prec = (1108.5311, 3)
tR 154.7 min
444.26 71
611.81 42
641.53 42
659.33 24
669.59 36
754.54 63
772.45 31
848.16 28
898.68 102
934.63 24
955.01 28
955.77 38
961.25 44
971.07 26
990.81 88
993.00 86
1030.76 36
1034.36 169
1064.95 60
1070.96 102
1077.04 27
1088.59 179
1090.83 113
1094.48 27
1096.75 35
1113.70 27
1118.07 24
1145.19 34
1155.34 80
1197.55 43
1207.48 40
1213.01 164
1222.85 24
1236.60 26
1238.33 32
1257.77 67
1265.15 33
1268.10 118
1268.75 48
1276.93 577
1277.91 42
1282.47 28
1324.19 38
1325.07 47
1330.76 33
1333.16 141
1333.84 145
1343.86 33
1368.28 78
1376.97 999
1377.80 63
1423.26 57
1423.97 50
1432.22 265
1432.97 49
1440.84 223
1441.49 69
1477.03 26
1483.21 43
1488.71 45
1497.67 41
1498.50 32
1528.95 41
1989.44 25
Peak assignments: y11^2 611.81, y15^2 848.16, y16^2 898.68, y18^2 990.81, y20^2 1090.83, y21^2 1155.34, y22^2 1213.01, y23^2 1276.93, y24^2 1333.16, y25^2 1376.97, y26^2 1440.84, b4 444.26, b6 659.33, b7 772.45, b11 1257.77, b14 1528.95, y24-H2O^2 1324.19, y19^2 or y9-H2O 1034.36, b20-H2O^2 or y29^3 1070.96, y23-NH3^2 or y23-H2O^2 1268.10
Peptide matches:
1. [Carbamyl]-ATDLQSIQDEISALTDEIDGISNRTEFNGK: 85%
Modifications: carbamylation on the N-terminus; Theoretical neutral mass: 3322.5801 Da; Error: -2.6 ppm; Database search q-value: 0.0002; Source protein: Flagellin (hag, P02968); Taxon: Bacillus subtilis

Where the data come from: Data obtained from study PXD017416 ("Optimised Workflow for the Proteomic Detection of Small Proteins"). The material is from Bacillus subtilis subsp. subtilis str. 168. Conditions of this sample: strain: 168 trp+; material: cells; extract: Lys-C digest; method: LTQ Orbitrap Elite, CID. Fragmentation was carried out by CID. The fragment scans are low resolution (about ±0.5 m/z).